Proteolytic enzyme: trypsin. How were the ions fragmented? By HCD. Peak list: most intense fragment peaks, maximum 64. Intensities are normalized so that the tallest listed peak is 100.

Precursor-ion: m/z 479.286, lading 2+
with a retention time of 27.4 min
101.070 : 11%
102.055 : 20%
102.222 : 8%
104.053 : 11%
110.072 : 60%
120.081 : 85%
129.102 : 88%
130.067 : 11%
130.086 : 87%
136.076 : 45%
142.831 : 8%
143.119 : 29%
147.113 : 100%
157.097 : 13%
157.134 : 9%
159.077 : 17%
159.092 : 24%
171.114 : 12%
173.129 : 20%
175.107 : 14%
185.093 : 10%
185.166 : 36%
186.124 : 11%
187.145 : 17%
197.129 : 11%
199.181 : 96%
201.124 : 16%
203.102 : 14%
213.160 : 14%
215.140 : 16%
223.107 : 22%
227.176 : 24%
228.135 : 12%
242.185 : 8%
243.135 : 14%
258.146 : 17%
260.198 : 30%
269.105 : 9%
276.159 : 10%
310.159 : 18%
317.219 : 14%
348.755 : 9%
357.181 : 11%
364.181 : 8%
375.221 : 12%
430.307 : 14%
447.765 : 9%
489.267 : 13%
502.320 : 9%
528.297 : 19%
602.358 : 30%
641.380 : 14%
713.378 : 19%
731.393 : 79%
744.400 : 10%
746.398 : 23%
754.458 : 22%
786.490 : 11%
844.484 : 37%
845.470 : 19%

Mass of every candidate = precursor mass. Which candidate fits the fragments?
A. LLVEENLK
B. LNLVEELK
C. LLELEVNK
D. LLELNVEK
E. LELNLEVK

Result: D, LLELNVEK. How many b and y ions does each candidate match? 5 for A, 4 for B, 6 for C, 8 for D and 5 for E.

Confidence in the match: high
Peak labels: 147.113: y1 | 276.159: y2 | 375.221: y3 | 489.267: y4 | 602.358: y5 | 731.393: y6 | 844.484: y7 | 227.176: b2 | 129.102: y1-H2O | 130.086: y1-NH3 | 258.146: y2-H2O | 713.378: y6-H2O | 199.181: a2 | 357.181: ELN internal | 102.055: immonium E